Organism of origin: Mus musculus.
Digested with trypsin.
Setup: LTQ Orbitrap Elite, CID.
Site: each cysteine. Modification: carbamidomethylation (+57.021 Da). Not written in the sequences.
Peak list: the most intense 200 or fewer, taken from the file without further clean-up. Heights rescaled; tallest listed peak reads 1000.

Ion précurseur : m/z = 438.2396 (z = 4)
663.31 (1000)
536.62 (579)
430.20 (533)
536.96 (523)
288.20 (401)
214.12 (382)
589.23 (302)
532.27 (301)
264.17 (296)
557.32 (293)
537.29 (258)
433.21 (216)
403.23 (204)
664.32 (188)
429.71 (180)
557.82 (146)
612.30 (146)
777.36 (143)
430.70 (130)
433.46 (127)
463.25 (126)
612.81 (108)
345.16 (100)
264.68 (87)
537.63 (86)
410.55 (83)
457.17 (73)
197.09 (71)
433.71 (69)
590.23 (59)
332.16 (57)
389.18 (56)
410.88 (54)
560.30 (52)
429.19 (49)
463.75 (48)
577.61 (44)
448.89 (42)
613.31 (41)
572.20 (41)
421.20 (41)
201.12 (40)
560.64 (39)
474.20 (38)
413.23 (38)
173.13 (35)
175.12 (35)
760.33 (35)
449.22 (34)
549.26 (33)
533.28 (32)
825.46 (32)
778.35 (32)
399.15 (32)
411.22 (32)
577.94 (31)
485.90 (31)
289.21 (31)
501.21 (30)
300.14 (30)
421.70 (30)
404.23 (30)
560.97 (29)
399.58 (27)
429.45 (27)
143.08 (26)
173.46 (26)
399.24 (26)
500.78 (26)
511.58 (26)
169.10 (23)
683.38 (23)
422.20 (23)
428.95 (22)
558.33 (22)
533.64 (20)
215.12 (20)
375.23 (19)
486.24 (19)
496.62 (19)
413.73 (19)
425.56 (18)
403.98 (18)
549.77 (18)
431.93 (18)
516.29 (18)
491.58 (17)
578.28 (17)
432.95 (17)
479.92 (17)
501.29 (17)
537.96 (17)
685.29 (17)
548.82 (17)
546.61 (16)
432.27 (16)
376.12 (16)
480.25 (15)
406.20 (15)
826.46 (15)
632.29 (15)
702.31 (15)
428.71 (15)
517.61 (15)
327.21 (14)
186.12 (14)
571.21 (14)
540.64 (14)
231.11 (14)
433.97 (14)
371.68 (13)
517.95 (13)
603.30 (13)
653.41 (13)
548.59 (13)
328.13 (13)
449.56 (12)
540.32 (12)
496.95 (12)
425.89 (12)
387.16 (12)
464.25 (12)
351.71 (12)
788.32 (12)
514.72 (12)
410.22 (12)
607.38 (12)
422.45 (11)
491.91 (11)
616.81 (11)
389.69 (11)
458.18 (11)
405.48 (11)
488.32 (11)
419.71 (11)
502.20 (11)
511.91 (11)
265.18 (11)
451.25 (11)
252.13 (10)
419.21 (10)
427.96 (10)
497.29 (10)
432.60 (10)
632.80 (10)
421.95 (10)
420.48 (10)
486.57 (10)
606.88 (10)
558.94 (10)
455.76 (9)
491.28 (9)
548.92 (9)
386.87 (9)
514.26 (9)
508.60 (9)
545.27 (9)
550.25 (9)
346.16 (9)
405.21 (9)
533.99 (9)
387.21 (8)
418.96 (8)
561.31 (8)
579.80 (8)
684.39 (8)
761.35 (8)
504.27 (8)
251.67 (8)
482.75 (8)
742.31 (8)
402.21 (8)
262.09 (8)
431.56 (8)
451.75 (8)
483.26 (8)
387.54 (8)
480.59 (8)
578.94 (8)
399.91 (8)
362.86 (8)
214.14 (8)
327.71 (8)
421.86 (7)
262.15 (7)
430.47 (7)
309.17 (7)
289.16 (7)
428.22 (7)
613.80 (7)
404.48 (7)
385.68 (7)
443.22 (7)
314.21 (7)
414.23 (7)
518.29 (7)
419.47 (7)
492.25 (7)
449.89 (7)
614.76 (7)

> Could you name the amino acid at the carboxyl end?
Arginine [R].

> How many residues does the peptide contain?
17 amino acid residues.

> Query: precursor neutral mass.
(m/z − 1.00728) × 4 = 1748.929 Da.

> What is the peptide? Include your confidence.
1. AAGLRLAGDPGEDPRVR | 95%

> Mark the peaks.
143.08 b2, 175.12 y1, 264.17 y4^2+, 264.68 y4^2+ iso1, 265.18 y4^2+ iso2, 309.17 y8^3+, 327.21 b7^2+, 327.71 b7^2+ iso1, 406.20 y7-NH3^2+, 413.23 b9^2+, 413.73 b9^2+ iso1, 414.23 b9^2+ iso2, 420.48 y16^4+, 463.25 y8^2+, 463.75 y8^2+ iso1, 464.25 y8^2+ iso2, 479.92 y13^3+, 480.25 y13^3+ iso1, 480.59 y13^3+ iso2, 517.61 y14^3+, 517.95 y14^3+ iso1, 536.62 y15^3+, 536.96 y15^3+ iso1, 537.29 y15^3+ iso2, 537.63 y15^3+ iso3, 560.30 y16^3+, 560.64 y16^3+ iso1, 560.97 y16^3+ iso2, 561.31 y16^3+ iso3, 603.30 b13-H2O^2+, 612.30 b13^2+, 612.81 b13^2+ iso1, 613.31 b13^2+ iso2, 613.80 b13^2+ iso3, 653.41 b7, 825.46 b9, 826.46 b9 iso1